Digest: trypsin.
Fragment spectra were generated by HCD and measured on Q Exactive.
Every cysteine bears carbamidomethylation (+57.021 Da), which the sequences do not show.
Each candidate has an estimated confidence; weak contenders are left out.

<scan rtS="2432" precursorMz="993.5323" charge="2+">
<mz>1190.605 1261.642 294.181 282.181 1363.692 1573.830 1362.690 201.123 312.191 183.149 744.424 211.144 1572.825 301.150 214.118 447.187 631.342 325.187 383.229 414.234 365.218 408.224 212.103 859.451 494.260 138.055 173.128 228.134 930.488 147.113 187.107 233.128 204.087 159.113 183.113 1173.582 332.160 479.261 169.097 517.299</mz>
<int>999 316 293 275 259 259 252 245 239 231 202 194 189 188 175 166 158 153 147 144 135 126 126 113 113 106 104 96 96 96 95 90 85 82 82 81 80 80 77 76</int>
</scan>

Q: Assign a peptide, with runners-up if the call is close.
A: LSVNPLTAPYADLNQELK
Probability correct: 99%

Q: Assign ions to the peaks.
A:
- 1190.605: y10
- 1261.642: y11
- 294.181: int. PLT-H2O
- 282.181: b3-H2O
- 1363.692: y12+i
- 1573.830: y14+i
- 1362.690: y12
- 201.123: b2
- 312.191: int. PLT
- 183.149: int. PL-CO
- 744.424: y6
- 211.144: int. PL
- 1572.825: y14
- 301.150: int. SVN
- 214.118: int. VN
- 447.187: int. PYAD
- 631.342: y5
- 325.187: int. NPL
- 383.229: int. PLTA
- 414.234: b4
- 212.103: int. NP
- 859.451: y7
- 494.260: b5-NH3
- 173.128: a2
- 228.134: int. LN
- 930.488: y8
- 147.113: y1
- 187.107: int. SV
- 159.113: int. SV-CO
- 183.113: b2-H2O
- 1173.582: y10-NH3
- 332.160: int. APY
- 169.097: int. AP
- 517.299: y4

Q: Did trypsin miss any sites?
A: Missed sites: 0.